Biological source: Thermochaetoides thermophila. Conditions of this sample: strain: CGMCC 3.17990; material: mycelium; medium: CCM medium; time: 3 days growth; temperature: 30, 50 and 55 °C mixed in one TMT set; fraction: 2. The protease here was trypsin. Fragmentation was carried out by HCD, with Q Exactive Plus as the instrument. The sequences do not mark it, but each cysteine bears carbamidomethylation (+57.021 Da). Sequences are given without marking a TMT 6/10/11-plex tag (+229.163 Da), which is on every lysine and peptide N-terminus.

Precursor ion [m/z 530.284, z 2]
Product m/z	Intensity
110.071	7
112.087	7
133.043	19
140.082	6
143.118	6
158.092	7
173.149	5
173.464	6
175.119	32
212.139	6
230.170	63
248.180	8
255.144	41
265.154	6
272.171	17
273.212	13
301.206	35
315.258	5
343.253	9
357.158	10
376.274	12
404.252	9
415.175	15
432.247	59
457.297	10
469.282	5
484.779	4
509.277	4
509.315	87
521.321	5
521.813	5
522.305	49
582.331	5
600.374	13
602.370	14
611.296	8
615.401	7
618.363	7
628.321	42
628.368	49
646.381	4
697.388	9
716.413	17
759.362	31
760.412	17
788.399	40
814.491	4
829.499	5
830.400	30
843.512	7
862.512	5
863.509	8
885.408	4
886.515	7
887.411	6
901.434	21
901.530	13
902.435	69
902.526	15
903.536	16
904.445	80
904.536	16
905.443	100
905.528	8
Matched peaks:
y1: 175.119
y2: 272.171
y5: 628.321
y6: 759.362
b1: 301.206
b2: 432.247
b4: 628.368
b5: 788.399
y1-NH3: 158.092
y2-NH3: 255.144
y3-NH3: 415.175
y5-NH3: 611.296
a1: 273.212
a2: 404.252
a4: 600.374
PVC internal: 357.158
immonium R-NH3: 112.087
immonium C(cam): 133.043
whole tag: 230.170
Candidates:
1) AMPVCPR | probable, 95%
Molecular formula: C42[13C]4H79N12[15N]O11S2; Monoisotopic mass: 1058.5568 Da; Matched intensity: 41%; Bonds covered: 5 of 6; Source protein: ribonuclease Z (CTHT_0022280, G0S423); Position in protein: 934-940; Order not fixed by the main ion series: P3-V4